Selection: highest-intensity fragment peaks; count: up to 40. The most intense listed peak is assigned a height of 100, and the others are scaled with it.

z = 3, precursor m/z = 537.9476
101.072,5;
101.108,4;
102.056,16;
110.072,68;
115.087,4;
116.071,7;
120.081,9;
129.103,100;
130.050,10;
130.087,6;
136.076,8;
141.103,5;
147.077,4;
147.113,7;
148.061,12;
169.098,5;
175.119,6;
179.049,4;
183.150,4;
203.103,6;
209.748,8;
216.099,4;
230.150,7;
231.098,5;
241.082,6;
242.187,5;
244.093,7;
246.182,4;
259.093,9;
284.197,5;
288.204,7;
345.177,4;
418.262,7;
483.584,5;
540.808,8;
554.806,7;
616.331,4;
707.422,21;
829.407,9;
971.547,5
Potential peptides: {"KGLIVHDAHHINEE": 0.55}
Ion assignments:
101.108 → a1
102.056 → immonium E
110.072 → immonium H
130.050 → y1-H2O
141.103 → b3-H2O^2+
148.061 → y1
169.098 → b2-NH3
259.093 → y2-H2O
284.197 → internal-GLI
554.806 → b10^2+
971.547 → b9

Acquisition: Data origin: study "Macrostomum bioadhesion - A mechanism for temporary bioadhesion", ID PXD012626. The sample derives from Macrostomum lignano. Recorded for this sample: strain: DV1; material: tail tissue; extract: deglycosylated. Digestion: Lys-N. Setup: Q Exactive, HCD.